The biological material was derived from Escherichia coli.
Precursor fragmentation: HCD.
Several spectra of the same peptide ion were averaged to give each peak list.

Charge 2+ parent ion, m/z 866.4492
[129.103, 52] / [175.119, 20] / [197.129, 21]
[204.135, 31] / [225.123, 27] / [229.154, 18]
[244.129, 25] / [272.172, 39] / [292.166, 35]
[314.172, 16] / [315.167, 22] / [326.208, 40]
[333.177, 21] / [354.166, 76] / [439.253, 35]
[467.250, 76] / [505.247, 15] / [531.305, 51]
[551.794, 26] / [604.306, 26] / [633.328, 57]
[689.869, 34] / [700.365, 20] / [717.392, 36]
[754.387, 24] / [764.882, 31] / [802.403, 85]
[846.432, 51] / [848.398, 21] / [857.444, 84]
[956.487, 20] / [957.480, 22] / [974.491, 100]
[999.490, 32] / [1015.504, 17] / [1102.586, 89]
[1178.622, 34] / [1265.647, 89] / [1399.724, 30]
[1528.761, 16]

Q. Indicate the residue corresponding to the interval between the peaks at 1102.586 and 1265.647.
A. Peak-to-peak difference 163.061; matches tyrosine (Y), residue mass 163.063.

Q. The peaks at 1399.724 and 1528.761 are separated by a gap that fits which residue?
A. Difference 129.037, in line with glutamate (E) (residue mass 129.043).

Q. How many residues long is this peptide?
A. Its length is 14 residues.

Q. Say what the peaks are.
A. 204.135: y2; 333.177: y3; 604.306: y5; 717.392: y6; 846.432: y7; 974.491: y8; 1102.586: y9; 551.794: y9²⁺; 1265.647: y10; 633.328: y10²⁺; 689.869: y11²⁺; 754.387: y12²⁺; 225.123: b2; 354.166: b3; 467.250: b4; 1015.504: b8; 1399.724: b11; 700.365: b11²⁺; 1528.761: b12; 764.882: b12²⁺; 129.103: y1-H2O; 315.167: y3-H2O; 956.487: y8-H2O; 197.129: a2; 439.253: a4; 857.444: p-H2O²⁺; 292.166: int YK; 957.480: y8-H2O 13C

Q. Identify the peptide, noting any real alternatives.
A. E(pyro)IEIYKQELRDEGK (almost certain, 99%)

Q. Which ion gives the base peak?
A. m/z 974.491 is due to y8, that is, the last 8 residues (QELRDEGK), charge 1+.

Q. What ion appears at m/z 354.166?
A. m/z 354.166 is due to b3, that is, the first 3 residues (EIE), charge 1+.